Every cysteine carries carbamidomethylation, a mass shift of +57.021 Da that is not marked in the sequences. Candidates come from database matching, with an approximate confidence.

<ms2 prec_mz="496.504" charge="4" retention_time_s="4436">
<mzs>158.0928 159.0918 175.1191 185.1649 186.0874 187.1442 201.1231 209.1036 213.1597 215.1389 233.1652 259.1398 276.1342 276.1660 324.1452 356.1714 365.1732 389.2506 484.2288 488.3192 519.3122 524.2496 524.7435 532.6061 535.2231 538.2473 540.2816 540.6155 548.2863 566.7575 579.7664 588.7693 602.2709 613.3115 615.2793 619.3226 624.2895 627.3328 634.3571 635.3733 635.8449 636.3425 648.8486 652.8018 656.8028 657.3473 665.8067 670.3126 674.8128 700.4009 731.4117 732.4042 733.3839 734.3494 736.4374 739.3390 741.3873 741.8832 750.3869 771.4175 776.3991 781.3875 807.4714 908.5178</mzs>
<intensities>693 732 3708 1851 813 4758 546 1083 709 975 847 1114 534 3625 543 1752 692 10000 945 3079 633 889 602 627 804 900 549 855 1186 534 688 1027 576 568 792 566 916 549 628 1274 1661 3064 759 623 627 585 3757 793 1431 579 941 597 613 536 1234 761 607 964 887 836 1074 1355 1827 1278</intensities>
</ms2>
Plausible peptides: {"GAFAHWGPNHTATFVITR": "99%"}
Mods: none; Backbone bonds with an ion: 11 of 17; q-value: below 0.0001; From protein: Transient receptor potential cation channel subfamily M member 2 (NEMVEDRAFT_v1g205845, A7S2N1); Taxon: Nematostella vectensis; Measured neutral mass: 1981.987 Da; Order not shown by the fragments: G1-F3, A4-H5, G7-H10
Explained peaks: y(1)-NH3 = 158.0928, imm W = 159.0918, y(1) = 175.1191, int VI-CO = 185.1649, int IT-CO = 187.1442, int AH = 209.1036, int VI = 213.1597, int IT = 215.1389, y(2)-NH3 = 259.1398, b(3) = 276.1342, y(2) = 276.1660, int HW = 324.1452, int FAH = 356.1714, y(3) = 389.2506, b(5) = 484.2288, y(4) = 488.3192, b(10)²⁺ = 538.2473, b(11)-H2O²⁺ = 579.7664, b(11)²⁺ = 588.7693, b(12)-H2O²⁺ = 615.2793, b(12)²⁺ = 624.2895, y(12)²⁺ = 657.3473, b(13)-H2O²⁺ = 665.8067, b(6) = 670.3126, b(13)²⁺ = 674.8128, y(6) = 736.4374, b(14)-H2O²⁺ = 739.3390, y(13)-H2O²⁺ = 741.3873, y(13)-NH3²⁺ = 741.8832, y(13)²⁺ = 750.3869, y(7) = 807.4714, y(8) = 908.5178

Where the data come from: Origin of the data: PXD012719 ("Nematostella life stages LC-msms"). organism=Nematostella vectensis. Enzyme used for proteolysis: trypsin. Spectra were recorded on Q Exactive using HCD fragmentation.